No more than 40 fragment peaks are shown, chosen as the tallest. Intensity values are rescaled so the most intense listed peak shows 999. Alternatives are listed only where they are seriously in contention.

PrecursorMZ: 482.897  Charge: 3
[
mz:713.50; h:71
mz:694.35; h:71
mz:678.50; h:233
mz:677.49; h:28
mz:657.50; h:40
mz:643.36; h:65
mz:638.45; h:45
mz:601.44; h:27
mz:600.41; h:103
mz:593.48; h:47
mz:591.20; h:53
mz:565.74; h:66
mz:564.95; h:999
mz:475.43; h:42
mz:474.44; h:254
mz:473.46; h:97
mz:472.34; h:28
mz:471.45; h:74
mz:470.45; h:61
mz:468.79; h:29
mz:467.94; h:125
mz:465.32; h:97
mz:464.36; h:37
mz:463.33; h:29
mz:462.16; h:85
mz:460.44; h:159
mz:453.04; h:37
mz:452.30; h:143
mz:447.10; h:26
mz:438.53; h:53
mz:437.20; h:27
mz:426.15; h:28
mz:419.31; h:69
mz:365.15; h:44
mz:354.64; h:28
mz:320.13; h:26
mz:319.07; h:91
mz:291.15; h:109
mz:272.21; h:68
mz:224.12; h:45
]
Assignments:
m/z 419.31: y_7++
m/z 564.95: y_9++
m/z 638.45: y_10++
m/z 319.07: b_2
m/z 465.32: b_3-NH3
m/z 291.15: a_2
m/z 474.44: y_4 or y_8-H2O++
Ranking:
- [Carbamidomethyl]-NFYQEHPDLAR (prob. 80%)

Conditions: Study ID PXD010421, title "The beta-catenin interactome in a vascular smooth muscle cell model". The sample was taken from Rattus norvegicus. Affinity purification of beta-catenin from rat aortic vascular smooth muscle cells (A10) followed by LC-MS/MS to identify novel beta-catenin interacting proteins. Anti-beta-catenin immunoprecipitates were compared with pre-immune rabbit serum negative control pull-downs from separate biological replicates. NP-40 lysates immunoprecipitated with anti-beta-catenin or rabbit serum on agarose beads, ammonium hydroxide elution, DTT/iodoacetamide, trypsin digestion; nanoLC C18 60 min gradient, Orbitrap Elite, CID MS/MS in ion trap. Recorded for this sample: strain: A10 (ATCC CRL-1476); material: aortic vascular smooth muscle cells; medium: high glucose DMEM with 10% fetal bovine serum; treatment: rabbit serum control pull-down; extract: immunoprecipitate eluate. Digest: trypsin. Measured on LTQ Orbitrap Elite (CID). Expect fragment mass errors of up to 0.5 m/z.